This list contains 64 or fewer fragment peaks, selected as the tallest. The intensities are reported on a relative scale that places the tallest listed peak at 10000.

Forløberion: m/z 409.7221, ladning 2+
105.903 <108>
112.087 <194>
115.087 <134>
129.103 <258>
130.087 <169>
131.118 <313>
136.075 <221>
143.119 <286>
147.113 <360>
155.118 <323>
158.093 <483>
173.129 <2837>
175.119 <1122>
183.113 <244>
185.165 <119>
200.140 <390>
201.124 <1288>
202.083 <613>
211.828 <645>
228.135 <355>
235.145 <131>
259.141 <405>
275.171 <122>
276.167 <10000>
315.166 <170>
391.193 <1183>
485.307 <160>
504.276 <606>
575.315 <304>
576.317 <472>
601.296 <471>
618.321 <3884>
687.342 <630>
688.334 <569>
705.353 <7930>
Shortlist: {"ISNLDTR": "firm"}
Modifications: none | Molecular formula: C33H59N11O13 | Calculated monoisotopic mass: 817.4294 Da | Mass error: +0.3 ppm | Source protein: Type II restriction enzyme BsuMI component YdiR (ydiR, O35025)
Peaks accounted for:
  175.119 y1
  276.167 y2
  391.193 y3
  504.276 y4
  618.321 y5
  705.353 y6
  201.124 b2
  315.166 b3
  158.093 y1-NH3
  259.141 y2-NH3
  601.296 y5-NH3
  687.342 y6-H2O
  688.334 y6-NH3
  183.113 b2-H2O
  173.129 a2
  200.140 int. NL-CO
  202.083 int. SN
  228.135 int. NL
  112.087 immonium R-NH3

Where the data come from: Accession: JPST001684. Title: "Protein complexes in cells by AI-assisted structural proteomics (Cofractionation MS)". The sample derives from Bacillus subtilis subsp. subtilis str. 168. Proteins were digested with trypsin. Acquired on Q Exactive.